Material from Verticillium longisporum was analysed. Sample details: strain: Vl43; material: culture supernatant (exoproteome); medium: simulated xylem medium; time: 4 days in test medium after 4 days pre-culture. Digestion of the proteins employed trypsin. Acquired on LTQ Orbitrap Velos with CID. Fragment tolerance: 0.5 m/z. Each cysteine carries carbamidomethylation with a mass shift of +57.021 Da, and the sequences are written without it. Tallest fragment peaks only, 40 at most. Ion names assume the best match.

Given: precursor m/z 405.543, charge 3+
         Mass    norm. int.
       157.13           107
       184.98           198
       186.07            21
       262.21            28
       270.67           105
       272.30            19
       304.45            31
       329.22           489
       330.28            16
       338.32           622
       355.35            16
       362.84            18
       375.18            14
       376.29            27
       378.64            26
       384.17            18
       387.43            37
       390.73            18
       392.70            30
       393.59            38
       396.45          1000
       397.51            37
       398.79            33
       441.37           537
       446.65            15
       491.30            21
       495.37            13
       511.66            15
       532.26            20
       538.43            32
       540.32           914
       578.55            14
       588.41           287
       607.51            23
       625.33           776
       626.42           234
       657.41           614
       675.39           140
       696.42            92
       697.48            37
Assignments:
ion	m/z
y5	491.30
y7 +PS	675.39
y7^2	338.32
b4	441.37
b5 +V	540.32
b5^2	270.67
Proposed sequence: HGVFVPSADGTK (high)
Formula: C54H83N15O17
Measured neutral mass: 1213.607 Da